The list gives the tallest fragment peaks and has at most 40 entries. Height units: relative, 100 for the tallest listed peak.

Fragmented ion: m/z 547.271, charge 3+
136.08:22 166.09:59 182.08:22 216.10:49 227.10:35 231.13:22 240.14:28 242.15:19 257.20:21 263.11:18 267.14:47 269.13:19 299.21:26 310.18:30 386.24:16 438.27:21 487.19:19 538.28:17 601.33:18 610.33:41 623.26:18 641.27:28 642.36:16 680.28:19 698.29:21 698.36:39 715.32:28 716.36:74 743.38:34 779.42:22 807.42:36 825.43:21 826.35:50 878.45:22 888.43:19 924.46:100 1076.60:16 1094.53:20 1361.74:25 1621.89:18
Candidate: KAVSTNDPEMEKKY (99%)
Modifications: none
Formula: C70H114N18O25S
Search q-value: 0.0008
Protein match: Uncharacterized protein F54F2.9 (F54F2.9, P34454)
Taxon: Caenorhabditis elegans
Measured neutral mass: 1638.791 Da
Termini: one end was not made by the enzyme
Order taken from the database: K1-V3, T5-N6, P8-E9, M10-E11
Matched peaks:
182.08: y1
310.18: y2
438.27: y3
698.36: y5
924.46: y7
299.21: b3
386.24: b4
601.33: b6
716.36: b7
487.19: int. PEME
743.38: int. PEMEKK
136.08: imm. Y

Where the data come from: This sample is of Caenorhabditis elegans origin. Conditions of this sample: strain: syp-4::ha(ie29); gfp::cosa-1(meIs8); genotype: HA-tagged SYP-4, GFP-tagged COSA-1; material: meiotic nuclei from germline; time: young adult (48 hours after L1); medium: peptone-enriched nematode growth medium with E. coli OP50; treatment: bait: anti-HA antibody (SYP-4::HA); extract: anti-HA immunoprecipitation, in-gel digestion. Digested with chymotrypsin.